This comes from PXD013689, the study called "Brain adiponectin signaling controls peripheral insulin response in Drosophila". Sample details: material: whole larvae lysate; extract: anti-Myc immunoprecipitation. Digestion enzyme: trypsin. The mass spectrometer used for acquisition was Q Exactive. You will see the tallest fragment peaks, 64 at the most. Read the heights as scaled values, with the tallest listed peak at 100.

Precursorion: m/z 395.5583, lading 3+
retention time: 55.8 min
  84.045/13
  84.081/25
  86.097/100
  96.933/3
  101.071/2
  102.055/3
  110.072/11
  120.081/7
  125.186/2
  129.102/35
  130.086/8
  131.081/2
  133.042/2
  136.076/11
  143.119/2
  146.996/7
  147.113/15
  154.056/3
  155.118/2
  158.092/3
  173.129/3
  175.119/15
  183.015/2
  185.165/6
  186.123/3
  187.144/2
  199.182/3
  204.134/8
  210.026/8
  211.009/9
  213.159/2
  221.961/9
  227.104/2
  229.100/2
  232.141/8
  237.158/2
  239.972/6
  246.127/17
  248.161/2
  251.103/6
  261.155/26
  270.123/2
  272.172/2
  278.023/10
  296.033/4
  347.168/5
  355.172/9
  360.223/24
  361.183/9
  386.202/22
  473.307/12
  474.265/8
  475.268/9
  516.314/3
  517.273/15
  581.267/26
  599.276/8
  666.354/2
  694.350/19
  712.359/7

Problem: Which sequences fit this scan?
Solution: ESRPEIIVGGK (almost certain)

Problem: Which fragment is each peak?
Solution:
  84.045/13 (imm(E-H2O))
  84.081/25 (imm(K-NH3))
  86.097/100 (imm(L/I))
  96.933/3 (?)
  101.071/2 (?)
  102.055/3 (a1)
  110.072/11 (?)
  120.081/7 (?)
  125.186/2 (?)
  129.102/35 (y1-H2O)
  130.086/8 (y1-NH3)
  131.081/2 (y3++)
  133.042/2 (?)
  136.076/11 (?)
  143.119/2 (?)
  146.996/7 (?)
  147.113/15 (y1)
  154.056/3 (?)
  155.118/2 (?)
  158.092/3 (?)
  173.129/3 (?)
  175.119/15 (?)
  183.015/2 (?)
  185.165/6 (IV-CO internal)
  186.123/3 (y2-H2O)
  187.144/2 (?)
  199.182/3 (?)
  204.134/8 (y2)
  210.026/8 (?)
  211.009/9 (?)
  213.159/2 (IV internal)
  221.961/9 (?)
  227.104/2 (PE internal)
  229.100/2 (?)
  232.141/8 (?)
  237.158/2 (y5++)
  239.972/6 (?)
  246.127/17 (?)
  248.161/2 (?)
  251.103/6 (?)
  261.155/26 (y3)
  270.123/2 (?)
  272.172/2 (?)
  278.023/10 (?)
  296.033/4 (?)
  347.168/5 (?)
  355.172/9 (b3-H2O)
  360.223/24 (y4)
  361.183/9 (?)
  386.202/22 (?)
  473.307/12 (y5)
  474.265/8 (?)
  475.268/9 (?)
  516.314/3 (?)
  517.273/15 (?)
  581.267/26 (b5-H2O)
  599.276/8 (b5)
  666.354/2 (?)
  694.350/19 (b6-H2O)
  712.359/7 (b6)